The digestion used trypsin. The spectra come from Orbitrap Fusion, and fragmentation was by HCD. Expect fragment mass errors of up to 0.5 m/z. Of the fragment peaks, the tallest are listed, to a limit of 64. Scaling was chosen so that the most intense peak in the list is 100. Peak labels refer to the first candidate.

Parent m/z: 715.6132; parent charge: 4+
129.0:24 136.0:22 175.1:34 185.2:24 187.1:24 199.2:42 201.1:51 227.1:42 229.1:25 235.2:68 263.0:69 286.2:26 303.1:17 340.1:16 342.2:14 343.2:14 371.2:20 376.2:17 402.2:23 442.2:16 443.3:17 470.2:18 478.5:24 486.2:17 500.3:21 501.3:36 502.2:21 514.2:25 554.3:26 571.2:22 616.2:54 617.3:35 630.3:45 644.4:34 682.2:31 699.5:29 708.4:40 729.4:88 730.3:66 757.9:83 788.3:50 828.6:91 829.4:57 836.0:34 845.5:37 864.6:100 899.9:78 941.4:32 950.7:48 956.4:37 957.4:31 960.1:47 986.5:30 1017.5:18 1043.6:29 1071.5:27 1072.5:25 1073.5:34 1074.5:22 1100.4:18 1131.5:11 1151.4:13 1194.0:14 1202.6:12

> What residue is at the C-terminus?
Arginine (R)

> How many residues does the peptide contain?
Length: 27 residues.

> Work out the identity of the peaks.
mz,ion
864.6,y(16)²⁺
757.9,y(13)²⁺
899.9,y(17)²⁺
263.0,b(2)
235.2,a(2)
950.7,y(18)²⁺
708.4,y(12)²⁺
175.1,y(1)
644.4,y(11)²⁺
836.0,y(15)²⁺
1043.6,y(20)²⁺
402.2,y(3)
1100.4,y(21)²⁺
376.2,b(3)
1194.0,y(23)²⁺

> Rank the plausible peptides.
DFLPGMLDATAGGVVQADEQLLESARR (0.99)

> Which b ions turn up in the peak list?
b2 and b3.

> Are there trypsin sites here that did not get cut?
1 altogether: after R26.